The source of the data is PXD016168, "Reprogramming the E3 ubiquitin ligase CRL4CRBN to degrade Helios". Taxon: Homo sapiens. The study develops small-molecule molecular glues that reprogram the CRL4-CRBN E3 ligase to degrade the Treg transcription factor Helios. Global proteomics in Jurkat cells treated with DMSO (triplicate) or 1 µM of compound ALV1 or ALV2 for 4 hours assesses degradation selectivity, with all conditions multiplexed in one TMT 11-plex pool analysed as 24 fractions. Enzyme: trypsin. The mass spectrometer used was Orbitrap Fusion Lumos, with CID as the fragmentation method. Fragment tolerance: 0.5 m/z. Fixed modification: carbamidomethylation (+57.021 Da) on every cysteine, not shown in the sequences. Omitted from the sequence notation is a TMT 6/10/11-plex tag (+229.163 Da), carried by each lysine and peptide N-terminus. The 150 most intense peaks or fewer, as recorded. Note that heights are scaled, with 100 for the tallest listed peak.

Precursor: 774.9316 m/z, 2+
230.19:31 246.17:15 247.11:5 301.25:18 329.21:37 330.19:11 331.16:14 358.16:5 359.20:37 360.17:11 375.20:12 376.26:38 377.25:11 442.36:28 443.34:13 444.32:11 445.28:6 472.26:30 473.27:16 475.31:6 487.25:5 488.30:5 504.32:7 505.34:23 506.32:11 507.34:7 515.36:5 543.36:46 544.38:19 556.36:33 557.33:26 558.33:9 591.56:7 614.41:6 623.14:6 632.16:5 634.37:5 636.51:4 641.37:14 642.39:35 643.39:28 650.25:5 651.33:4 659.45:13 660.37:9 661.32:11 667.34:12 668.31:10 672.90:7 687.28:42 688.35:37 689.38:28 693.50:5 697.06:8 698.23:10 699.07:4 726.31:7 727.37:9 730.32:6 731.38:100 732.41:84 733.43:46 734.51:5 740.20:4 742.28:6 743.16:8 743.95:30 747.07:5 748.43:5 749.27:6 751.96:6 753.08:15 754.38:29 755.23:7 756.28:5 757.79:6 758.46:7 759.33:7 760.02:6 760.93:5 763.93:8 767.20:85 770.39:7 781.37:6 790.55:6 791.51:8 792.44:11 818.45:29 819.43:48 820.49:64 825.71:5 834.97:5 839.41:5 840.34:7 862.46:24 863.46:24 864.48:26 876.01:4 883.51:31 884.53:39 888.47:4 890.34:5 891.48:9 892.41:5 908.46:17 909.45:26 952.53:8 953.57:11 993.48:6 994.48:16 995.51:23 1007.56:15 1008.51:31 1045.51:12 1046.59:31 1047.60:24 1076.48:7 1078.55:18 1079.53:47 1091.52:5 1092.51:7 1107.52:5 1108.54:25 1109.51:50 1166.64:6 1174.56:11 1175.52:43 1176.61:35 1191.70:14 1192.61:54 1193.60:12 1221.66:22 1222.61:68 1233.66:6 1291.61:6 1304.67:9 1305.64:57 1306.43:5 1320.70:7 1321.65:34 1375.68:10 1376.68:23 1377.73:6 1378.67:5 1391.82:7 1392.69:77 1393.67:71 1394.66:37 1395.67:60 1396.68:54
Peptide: VLNMMPEEK - probable
Chemical formula: C62[13C]8H119N13[15N]2O19S2
Precursor error: +1.9 ppm
Intensity explained: 14%
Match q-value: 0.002
Protein: Tudor-interacting repair regulator protein (NUDT16L1, Q9BRJ7)
Observed mass: 1547.849 Da
Stretches of unproven order: none
Peak assignments:
y4 731.38
b4 687.28
y1 376.26
b1 329.21
b3 556.36
b5 818.45
b2 442.36
y5 862.46
y2 505.34
a1 301.25
y1 M+1 377.25
y6 993.48
y2-H2O 487.25
y3 634.37
y7 1107.52